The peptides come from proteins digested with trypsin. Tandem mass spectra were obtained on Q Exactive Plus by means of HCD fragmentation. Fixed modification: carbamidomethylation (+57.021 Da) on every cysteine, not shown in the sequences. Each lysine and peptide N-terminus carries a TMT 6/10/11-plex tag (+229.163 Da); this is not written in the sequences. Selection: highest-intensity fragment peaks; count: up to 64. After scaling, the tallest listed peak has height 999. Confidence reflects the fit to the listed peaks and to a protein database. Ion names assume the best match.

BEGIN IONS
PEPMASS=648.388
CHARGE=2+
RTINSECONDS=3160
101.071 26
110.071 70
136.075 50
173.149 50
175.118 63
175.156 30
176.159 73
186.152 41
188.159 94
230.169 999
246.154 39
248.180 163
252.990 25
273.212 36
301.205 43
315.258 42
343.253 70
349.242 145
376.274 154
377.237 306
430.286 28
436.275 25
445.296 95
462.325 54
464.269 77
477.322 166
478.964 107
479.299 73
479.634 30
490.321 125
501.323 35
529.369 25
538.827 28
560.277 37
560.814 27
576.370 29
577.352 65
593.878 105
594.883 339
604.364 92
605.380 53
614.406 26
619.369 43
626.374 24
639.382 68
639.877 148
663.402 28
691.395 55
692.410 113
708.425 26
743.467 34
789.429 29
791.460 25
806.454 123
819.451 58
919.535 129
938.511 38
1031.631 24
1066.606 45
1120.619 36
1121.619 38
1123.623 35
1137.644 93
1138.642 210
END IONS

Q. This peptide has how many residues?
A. 7 residues.

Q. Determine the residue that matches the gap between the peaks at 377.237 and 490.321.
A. Peak-to-peak difference 113.084; matches leucine or isoleucine (L/I), residue mass 113.084.

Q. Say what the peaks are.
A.
m/z 230.17: intact tag
m/z 377.24: b1
m/z 477.32: y2
m/z 376.27: y1
m/z 639.88: precursor-NH3^2
m/z 349.24: a1
m/z 919.54: y6
m/z 490.32: b2
m/z 806.45: y5
m/z 692.41: y4
m/z 604.36: b3
m/z 639.38: precursor-H2O^2
m/z 819.45: b5
m/z 691.40: b4
m/z 462.33: a2
m/z 605.38: y3
m/z 789.43: y5-NH3
m/z 576.37: a3
m/z 663.40: a4
m/z 101.07: immonium Q
m/z 791.46: a5

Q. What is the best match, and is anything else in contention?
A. FLNSQTK - confident